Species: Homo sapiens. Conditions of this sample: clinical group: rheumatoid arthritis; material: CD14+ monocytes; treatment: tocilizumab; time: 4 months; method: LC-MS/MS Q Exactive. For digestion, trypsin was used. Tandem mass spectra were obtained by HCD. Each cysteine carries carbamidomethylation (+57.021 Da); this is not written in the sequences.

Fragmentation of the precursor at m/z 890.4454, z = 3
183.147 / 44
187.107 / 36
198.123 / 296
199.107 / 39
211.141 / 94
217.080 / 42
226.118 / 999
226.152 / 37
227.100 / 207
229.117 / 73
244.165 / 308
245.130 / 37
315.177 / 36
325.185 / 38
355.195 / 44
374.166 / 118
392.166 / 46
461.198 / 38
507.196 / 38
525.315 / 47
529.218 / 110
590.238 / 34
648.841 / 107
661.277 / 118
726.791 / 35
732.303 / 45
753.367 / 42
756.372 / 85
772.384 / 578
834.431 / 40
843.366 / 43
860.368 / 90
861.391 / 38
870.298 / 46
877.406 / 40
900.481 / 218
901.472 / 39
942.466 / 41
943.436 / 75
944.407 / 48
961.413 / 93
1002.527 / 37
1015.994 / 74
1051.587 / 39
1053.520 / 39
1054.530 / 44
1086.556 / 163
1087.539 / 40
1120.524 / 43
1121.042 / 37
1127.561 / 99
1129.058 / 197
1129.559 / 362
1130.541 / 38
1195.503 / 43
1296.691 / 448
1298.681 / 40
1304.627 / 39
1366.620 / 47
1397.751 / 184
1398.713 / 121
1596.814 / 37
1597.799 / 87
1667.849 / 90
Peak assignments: [(244.17, "y2 +PK"), (772.38, "y7"), (900.48, "y8 +K"), (1086.56, "y9 +W"), (1296.69, "y11 +PL"), (648.84, "y11(2+)"), (1397.75, "y12 +T"), (1596.81, "y14 +AQ"), (1667.85, "y15 +A"), (834.43, "y15(2+)"), (942.47, "y17(2+) +SE"), (1015.99, "y18(2+) +F"), (1129.06, "y20(2+) +PE"), (187.11, "b2 +SV"), (226.15, "y2-H2O"), (355.20, "y3-H2O"), (325.19, "int(VPQ)"), (461.20, "int(PEFS)"), (525.32, "int(PLWK)"), (661.28, "int(PEFSEA)"), (1129.56, "y20(2+) 13C")]
Candidates:
* SVPQPEFSEAAQTPLWKPQSSEPK at M+1	0.90
Elemental formula: C120H182N30O39
Intensity explained: 46%
Cleavages seen: 12 of 23
Protein's organism: Homo sapiens
Observed mass: 2668.314 Da (M+1 peak)